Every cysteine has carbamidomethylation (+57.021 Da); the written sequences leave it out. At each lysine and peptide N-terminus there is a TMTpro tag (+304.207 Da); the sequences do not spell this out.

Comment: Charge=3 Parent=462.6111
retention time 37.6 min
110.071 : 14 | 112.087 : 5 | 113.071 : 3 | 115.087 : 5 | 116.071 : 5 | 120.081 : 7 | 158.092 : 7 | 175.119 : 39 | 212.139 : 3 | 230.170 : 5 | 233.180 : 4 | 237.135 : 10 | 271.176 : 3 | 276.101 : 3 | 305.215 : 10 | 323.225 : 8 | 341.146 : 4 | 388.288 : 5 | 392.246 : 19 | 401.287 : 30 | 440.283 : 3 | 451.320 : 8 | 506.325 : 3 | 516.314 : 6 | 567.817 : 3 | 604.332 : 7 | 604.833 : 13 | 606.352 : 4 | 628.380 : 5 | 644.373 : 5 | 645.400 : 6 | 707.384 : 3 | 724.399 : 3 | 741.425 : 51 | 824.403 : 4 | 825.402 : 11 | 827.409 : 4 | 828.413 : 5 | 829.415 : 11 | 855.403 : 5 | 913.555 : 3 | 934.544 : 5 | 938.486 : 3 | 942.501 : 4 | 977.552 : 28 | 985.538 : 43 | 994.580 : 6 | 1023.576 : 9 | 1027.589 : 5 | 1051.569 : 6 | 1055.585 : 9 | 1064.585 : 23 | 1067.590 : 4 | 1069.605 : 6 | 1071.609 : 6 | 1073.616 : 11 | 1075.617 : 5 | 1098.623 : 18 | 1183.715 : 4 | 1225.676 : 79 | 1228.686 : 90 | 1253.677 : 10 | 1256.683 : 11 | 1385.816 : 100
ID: SPRPQDLIR (0.99)
Mods: only the fixed ones; Precursor error: +0.2 ppm; Intensity explained: 47%; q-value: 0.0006; Order taken from the database: P2-R3
Ion assignments:
| m/z | ion |
|---|---|
| 112.087 | immonium R-NH3 |
| 158.092 | y1-NH3 |
| 175.119 | y1 |
| 271.176 | y2-NH3 |
| 305.215 | whole tag |
| 341.146 | internal-PQD |
| 392.246 | b1 |
| 401.287 | y3 |
| 516.314 | y4 |
| 606.352 | b8(2+) |
| 628.380 | b3-NH3 |
| 644.373 | y5 |
| 645.400 | b3 |
| 707.384 | internal-PRPQDL |
| 724.399 | y6-NH3 |
| 741.425 | y6 |
| 977.552 | y8-NH3 |
| 985.538 | b6 |
| 994.580 | y8 |
| 1098.623 | b7 |
| 1385.816 | prec |

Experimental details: Biological source: Rattus norvegicus. Experimental condition: material: hippocampus; time: aged (70 weeks old at start); tmt mix: ethanol gavage and water gavage rats; fraction: 2. The proteins were cleaved with trypsin. The peptides were measured on Q Exactive HF.